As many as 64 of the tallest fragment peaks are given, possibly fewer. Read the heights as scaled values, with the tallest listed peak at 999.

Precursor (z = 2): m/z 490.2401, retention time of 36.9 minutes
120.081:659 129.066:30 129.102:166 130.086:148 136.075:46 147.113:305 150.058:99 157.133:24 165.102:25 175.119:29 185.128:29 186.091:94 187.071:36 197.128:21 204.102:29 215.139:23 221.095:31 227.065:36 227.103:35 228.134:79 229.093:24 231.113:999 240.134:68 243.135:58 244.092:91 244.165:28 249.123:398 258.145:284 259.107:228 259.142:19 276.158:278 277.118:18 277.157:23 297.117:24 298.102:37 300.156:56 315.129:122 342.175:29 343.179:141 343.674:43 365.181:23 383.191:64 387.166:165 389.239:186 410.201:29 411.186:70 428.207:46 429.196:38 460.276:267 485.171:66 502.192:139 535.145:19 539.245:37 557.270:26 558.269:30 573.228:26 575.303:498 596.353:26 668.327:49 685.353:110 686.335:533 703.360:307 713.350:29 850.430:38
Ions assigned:
120.081  immonium F
129.102  y1-H2O
130.086  y1-NH3
147.113  y1
157.133  int AL-CO
185.128  int AL
187.071  int DA
215.139  int LE-CO
243.135  int LE
244.092  int QD
249.123  a2
258.145  y2-H2O
259.107  b2-H2O
276.158  y2
277.118  b2
300.156  int DAL
315.129  int QDA
343.179  y6-H2O^2
343.674  y6-NH3^2
387.166  b3-H2O
389.239  y3
429.196  int DALE
460.276  y4
502.192  b4-H2O
573.228  b5-H2O
575.303  y5
685.353  y6-H2O
686.335  y6-NH3
703.360  y6
850.430  y7
Ranking: {"EFQDALEK": "99%"}
Modified residues: none
Molecular formula: C43H66N10O16
Theoretical neutral mass: 978.4658 Da
Error: -0.2 ppm
Neutral mass: 978.466 Da
Specificity: one end was not made by the enzyme
Order not shown by the fragments: none

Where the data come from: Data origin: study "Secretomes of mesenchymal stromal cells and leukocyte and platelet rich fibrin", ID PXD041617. Sample species: Homo sapiens. Recorded for this sample: material: L-PRF conditioned medium; extract: conditioned medium, 3 kDa ultrafiltration. Proteolytic enzyme: trypsin. Measured on LTQ Orbitrap Elite (HCD).